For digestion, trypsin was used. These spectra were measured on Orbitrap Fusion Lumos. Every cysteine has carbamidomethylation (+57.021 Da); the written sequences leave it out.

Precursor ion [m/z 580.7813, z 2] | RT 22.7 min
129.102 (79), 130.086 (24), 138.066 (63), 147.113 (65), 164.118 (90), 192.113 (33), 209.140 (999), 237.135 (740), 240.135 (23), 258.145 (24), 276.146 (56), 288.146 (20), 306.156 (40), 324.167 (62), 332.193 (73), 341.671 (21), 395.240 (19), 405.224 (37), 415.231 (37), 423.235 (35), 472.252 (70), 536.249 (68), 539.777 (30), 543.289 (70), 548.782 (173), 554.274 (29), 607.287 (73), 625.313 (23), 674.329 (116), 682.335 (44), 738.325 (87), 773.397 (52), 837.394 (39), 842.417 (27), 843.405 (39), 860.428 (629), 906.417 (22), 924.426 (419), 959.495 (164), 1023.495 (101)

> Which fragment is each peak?
129.102 y1-H2O
130.086 y1-NH3
147.113 y1
209.140 a2
237.135 b2
258.145 y2-NH3
306.156 b3-H2O
324.167 b3
332.193 y3
341.671 b7^2
395.240 a4
405.224 b4-H2O
415.231 y4-CH4SO
423.235 b4
472.252 y5-CH4SO
536.249 y5
543.289 y6-CH4SO
548.782 prec-CH4SO^2
554.274 b5
607.287 y6
625.313 b6
674.329 y7-CH4SO
682.335 b7
738.325 y7
773.397 y8-CH4SO
837.394 y8
860.428 y9-CH4SO
906.417 y9-H2O
924.426 y9
959.495 y10-CH4SO
1023.495 y10

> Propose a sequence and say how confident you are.
HVSVMAGM(ox)GQK 99%

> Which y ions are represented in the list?
y1, y3, y5, y6, y7, y8, y9 and y10.

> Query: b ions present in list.
b2, b3, b4, b5, b6 and b7.